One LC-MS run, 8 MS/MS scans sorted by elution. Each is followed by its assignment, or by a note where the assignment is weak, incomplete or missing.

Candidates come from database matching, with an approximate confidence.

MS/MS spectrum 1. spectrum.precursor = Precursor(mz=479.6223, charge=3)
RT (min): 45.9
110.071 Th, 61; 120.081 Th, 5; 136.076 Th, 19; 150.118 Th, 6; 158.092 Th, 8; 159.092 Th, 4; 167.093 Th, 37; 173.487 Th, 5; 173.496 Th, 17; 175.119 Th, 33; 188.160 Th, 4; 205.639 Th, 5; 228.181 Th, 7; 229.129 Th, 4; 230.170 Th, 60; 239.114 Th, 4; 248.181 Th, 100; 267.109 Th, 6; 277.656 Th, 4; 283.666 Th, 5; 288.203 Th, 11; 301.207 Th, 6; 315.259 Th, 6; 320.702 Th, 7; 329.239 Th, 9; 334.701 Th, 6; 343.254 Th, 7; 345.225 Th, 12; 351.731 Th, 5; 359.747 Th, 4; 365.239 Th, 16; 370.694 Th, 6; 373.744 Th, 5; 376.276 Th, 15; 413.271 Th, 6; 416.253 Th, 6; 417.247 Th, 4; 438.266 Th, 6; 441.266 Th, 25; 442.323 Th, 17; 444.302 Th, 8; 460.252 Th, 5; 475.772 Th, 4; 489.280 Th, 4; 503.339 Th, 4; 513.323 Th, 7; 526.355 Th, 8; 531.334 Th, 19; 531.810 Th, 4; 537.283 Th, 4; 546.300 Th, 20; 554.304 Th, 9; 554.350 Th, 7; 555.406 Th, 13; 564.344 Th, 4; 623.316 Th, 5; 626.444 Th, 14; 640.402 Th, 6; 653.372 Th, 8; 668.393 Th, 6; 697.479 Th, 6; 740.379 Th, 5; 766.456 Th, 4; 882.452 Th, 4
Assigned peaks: 110.07 imm. H, 158.09 y1-NH3, 175.12 y1, 230.17 whole tag, 288.20 y2, 329.24 b1, 370.69 y6 2+, 442.32 b2, 489.28 y4, 546.30 y5, 555.41 b3, 626.44 b4, 697.48 b5, 740.38 y6, 882.45 y8
Peptide: (tmt)-VLIAAH(cam)GNSLR
Conf.: more likely than not

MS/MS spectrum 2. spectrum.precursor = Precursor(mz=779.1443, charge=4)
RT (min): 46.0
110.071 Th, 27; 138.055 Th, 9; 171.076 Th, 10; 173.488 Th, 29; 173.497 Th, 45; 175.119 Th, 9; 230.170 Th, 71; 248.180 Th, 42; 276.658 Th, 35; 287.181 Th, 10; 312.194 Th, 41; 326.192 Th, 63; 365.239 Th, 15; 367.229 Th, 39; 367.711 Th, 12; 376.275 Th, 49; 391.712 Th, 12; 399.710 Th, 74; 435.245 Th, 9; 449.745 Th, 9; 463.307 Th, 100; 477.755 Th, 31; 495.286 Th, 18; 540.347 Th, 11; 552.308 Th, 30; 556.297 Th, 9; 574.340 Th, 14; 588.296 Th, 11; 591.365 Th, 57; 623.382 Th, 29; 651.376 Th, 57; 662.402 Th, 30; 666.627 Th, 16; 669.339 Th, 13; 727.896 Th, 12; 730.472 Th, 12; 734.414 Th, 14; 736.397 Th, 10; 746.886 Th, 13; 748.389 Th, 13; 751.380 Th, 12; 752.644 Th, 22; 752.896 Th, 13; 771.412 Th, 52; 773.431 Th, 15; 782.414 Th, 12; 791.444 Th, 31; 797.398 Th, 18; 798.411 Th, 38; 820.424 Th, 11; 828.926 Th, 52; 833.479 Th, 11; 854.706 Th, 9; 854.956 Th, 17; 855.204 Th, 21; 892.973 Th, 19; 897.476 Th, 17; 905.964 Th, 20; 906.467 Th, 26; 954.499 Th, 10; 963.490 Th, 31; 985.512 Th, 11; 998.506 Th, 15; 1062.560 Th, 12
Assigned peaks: 110.07 imm. H, 230.17 whole tag, 276.66 b3 2+, 287.18 y3-H2O 2+, 326.19 b4 2+, 367.23 b1, 376.28 y1, 391.71 b5 2+, 463.31 y2, 495.29 b2, 552.31 b3, 574.34 y3-NH3, 591.37 y3, 623.38 a4, 651.38 b4, 662.40 y4, 773.43 y5-H2O, 782.41 b5, 791.44 y5, 854.96 b12-H2O 2+, 906.47 y6, 963.49 y7, 1062.56 y8
Peptide: (tmt)-HQGVMVGMGQK(tmt)DC(cam)YVGDEAQSK(tmt) isolated at M+2
Conf.: highly likely
Runners-up: (tmt)-HQGVMVGMGQ(deam)K(tmt)DC(cam)YVGDEAQSK(tmt) isolated at M+1 - less likely
Deamidation and a 13C precursor both add about 1 Da.

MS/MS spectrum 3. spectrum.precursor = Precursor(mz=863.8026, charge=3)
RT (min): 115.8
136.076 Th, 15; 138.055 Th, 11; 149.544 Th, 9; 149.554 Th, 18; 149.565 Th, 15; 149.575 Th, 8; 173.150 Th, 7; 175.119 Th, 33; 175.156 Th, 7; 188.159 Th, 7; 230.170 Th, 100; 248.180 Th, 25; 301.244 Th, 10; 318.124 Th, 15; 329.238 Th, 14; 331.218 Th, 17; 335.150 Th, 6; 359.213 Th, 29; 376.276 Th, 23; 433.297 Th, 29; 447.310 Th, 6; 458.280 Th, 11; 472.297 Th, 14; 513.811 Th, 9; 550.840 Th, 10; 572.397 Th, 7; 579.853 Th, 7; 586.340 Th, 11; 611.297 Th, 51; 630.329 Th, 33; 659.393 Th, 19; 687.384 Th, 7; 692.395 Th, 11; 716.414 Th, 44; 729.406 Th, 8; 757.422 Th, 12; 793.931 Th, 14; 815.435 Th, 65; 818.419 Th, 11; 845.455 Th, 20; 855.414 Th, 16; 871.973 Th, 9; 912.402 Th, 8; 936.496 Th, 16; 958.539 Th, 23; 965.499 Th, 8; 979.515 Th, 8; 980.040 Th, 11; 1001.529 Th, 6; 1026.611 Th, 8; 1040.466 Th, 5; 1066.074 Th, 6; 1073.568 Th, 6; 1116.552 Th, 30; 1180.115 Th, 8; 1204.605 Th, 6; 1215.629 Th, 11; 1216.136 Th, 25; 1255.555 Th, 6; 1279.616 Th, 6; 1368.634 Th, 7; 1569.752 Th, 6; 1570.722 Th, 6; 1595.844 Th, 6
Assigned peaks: 230.17 whole tag, 301.24 a1, 329.24 b1, 376.28 y1, 433.30 y2, 458.28 b2, 550.84 b6 2+, 630.33 b4, 659.39 y4, 692.40 b9 2+, 716.41 y5, 815.44 b11 2+, 845.46 y6, 871.97 b12 2+, 936.50 b13 2+, 958.54 y7, 1073.57 y8, 1204.61 y9
Peptide: (tmt)-VEGDLK(tmt)GPEMDIEGPEGK(tmt) isolated at M+2
Conf.: almost certain

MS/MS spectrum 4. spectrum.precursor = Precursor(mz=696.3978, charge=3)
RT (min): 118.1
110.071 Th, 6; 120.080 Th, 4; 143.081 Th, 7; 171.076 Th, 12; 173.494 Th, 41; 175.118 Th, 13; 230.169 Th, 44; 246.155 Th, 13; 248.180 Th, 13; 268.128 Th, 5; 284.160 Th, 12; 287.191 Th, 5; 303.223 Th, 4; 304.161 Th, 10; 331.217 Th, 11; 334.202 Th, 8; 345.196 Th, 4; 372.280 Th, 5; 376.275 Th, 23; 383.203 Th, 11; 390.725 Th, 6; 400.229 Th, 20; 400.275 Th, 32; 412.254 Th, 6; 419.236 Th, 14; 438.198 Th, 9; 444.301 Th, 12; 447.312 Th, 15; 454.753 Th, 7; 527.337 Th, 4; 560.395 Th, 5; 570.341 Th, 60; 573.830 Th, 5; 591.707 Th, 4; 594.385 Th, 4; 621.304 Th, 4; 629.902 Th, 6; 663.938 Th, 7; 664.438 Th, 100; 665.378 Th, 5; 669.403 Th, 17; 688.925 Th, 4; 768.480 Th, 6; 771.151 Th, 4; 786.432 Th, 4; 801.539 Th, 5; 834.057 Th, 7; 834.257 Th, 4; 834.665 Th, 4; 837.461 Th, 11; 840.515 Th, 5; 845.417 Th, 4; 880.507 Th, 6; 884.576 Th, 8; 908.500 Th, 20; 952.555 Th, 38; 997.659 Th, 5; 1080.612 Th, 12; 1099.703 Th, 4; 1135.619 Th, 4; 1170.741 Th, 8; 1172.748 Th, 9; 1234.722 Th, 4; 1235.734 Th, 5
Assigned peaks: 175.12 y1, 230.17 whole tag, 268.13 internal-P(ox)GP, 284.16 internal-LP(ox)G, 287.19 b1, 372.28 a2, 383.20 y3-NH3, 400.23 y3, 400.28 b2, 438.20 internal-P(ox)GPP(ox)G, 570.34 b4, 669.40 y6, 837.46 b7, 880.51 a8, 908.50 b8, 952.56 y9, 1080.61 y11, 1135.62 b11
Peptide: (tmt)-GLP(ox)GPP(ox)GAVGAP(ox)GIVGIPQR
Conf.: more likely than not

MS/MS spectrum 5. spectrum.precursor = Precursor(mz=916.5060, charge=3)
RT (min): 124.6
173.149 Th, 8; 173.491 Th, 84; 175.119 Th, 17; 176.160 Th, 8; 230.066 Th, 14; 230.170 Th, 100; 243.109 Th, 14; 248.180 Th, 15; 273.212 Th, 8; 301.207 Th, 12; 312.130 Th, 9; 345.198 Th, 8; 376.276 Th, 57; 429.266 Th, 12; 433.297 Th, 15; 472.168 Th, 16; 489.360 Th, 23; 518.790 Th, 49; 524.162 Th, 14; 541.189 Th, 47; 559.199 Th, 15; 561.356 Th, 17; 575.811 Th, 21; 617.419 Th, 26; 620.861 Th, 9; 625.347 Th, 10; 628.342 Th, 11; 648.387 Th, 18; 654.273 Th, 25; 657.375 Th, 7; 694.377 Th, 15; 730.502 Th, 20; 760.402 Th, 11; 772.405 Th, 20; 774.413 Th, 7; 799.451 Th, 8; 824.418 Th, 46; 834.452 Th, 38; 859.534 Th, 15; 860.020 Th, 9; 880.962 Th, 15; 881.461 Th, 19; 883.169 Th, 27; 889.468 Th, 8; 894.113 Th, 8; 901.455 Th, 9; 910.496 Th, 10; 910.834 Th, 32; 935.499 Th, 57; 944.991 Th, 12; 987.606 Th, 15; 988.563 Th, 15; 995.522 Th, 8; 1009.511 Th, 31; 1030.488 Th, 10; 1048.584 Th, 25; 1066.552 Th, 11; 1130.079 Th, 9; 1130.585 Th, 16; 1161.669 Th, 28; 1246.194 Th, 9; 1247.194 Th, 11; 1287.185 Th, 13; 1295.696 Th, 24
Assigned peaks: 230.17 whole tag, 273.21 a1, 301.21 b1, 376.28 y1, 429.27 b2, 489.36 y2, 617.42 y3, 657.38 b3, 694.38 b7 2+, 730.50 y4, 772.41 b4, 824.42 b9 2+, 880.96 b10 2+, 881.46 b10 2+ iso1, 901.46 b5, 910.83 precursor-NH3 3+, 944.99 b11 2+, 987.61 y6, 988.56 y12 2+, 1009.51 b12 2+, 1030.49 b6, 1130.08 b14 2+, 1130.59 b14 2+ iso1
Peptide: (tmt)-AQK(succ)DEEK(tmt)MEIQEIQLK(tmt)
Conf.: highly likely

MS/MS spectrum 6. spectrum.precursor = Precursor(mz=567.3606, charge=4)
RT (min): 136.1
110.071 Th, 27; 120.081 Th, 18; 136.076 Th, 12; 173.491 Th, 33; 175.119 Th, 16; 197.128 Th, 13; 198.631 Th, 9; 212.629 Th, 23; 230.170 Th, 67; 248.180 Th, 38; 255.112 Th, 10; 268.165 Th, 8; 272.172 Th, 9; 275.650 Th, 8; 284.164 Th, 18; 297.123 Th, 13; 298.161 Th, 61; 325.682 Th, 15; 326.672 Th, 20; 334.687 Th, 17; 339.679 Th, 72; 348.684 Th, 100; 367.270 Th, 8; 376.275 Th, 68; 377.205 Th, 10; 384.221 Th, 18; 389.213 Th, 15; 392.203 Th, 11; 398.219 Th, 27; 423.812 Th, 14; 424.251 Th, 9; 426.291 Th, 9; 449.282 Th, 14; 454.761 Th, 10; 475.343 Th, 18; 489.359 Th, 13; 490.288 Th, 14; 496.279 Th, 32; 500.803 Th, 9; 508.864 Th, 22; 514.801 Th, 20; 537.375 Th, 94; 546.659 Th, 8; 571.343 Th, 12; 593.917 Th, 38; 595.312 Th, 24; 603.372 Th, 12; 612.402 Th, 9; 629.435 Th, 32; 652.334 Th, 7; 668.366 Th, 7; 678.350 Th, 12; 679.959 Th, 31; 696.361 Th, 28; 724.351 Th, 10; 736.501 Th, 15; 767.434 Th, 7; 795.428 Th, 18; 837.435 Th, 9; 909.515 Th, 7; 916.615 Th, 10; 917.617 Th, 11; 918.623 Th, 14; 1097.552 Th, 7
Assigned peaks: 110.07 imm. H, 212.63 b1 2+, 230.17 whole tag, 298.16 b3 2+, 339.68 b4-H2O 2+, 348.68 b4 2+, 367.27 y2 2+, 376.28 y1, 389.21 b5-H2O 2+, 398.22 b5 2+, 423.81 y3 2+, 424.25 b1, 454.76 b6 2+, 496.28 b7-H2O 2+, 508.86 y5 2+, 537.38 y6 2+, 593.92 y7 2+, 595.31 b3, 629.44 y8 2+, 668.37 a4, 678.35 b4-H2O, 679.96 y9 2+, 696.36 b4, 736.50 y10 2+, 767.43 a5, 795.43 b5
Peptide: (tmt)-H(cam)GNTVLTALGGILK(tmt)K(tmt)
Conf.: more likely than not

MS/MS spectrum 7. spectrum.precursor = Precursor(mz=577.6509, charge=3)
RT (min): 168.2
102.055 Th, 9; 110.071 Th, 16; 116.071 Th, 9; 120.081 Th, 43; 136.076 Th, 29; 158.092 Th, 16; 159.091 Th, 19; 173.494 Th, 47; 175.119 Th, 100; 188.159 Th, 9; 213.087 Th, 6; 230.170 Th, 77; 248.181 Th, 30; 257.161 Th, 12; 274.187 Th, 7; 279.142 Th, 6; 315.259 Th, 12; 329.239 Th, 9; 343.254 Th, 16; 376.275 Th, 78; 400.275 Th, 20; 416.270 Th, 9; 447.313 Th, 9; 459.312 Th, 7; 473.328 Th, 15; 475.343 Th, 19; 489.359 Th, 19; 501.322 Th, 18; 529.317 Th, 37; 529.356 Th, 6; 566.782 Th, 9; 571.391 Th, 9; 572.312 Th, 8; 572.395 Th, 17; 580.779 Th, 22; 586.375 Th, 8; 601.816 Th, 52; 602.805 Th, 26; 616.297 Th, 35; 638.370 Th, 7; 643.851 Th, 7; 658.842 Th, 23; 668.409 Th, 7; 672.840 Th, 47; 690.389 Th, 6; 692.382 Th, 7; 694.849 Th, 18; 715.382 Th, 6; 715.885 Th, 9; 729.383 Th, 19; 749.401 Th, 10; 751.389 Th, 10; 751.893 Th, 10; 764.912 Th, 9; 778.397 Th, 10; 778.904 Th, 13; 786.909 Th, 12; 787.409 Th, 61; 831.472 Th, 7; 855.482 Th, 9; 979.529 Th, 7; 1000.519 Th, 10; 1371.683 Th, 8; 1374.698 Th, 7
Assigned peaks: -
Peptide: no confident match

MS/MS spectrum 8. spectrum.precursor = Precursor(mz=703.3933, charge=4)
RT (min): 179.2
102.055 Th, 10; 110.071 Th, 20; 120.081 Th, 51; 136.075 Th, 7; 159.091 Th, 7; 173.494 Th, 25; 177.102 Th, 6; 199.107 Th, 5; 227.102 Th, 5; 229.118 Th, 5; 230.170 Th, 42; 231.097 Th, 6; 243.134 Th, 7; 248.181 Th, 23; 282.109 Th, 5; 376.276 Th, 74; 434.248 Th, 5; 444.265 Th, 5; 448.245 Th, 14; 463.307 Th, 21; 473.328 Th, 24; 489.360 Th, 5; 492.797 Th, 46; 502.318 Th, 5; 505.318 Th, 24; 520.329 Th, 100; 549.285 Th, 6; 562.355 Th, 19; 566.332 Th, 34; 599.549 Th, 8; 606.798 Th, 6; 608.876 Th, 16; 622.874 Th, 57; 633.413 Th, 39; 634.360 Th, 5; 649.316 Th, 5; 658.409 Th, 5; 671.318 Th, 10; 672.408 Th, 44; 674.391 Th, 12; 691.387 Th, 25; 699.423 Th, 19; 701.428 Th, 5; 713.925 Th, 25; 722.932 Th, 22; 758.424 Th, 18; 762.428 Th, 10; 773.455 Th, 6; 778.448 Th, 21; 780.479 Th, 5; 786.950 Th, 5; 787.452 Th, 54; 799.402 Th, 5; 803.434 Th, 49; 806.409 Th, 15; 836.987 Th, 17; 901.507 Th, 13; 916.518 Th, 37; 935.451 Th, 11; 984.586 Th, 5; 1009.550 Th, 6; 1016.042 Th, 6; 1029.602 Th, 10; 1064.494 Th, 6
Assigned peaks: 102.06 imm. E, 120.08 imm. F, 229.12 internal-EV, 230.17 whole tag, 231.10 internal-TE, 376.28 y1, 463.31 y2, 492.80 b5 2+, 502.32 y3-H2O, 520.33 y3, 566.33 b6 2+, 622.87 b7 2+, 633.41 y4, 672.41 b8 2+, 713.93 b9-H2O 2+, 722.93 b9 2+, 778.45 b10-H2O 2+, 780.48 y5, 787.45 b10 2+, 836.99 b11 2+, 901.51 b12 2+, 984.59 b5, 1009.55 y8, 1016.04 b15 2+
Peptide: (tmt)-QK(tmt)GPDFLVTEVEN(deam)GGFLGSK(tmt)
Conf.: highly likely

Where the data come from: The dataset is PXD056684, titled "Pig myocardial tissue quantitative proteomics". Source species: Sus scrofa domesticus. Sample details: strain: Large White; material: myocardial tissue. Protease for the digest: trypsin. Fragmentation: HCD; instrument: Orbitrap Fusion.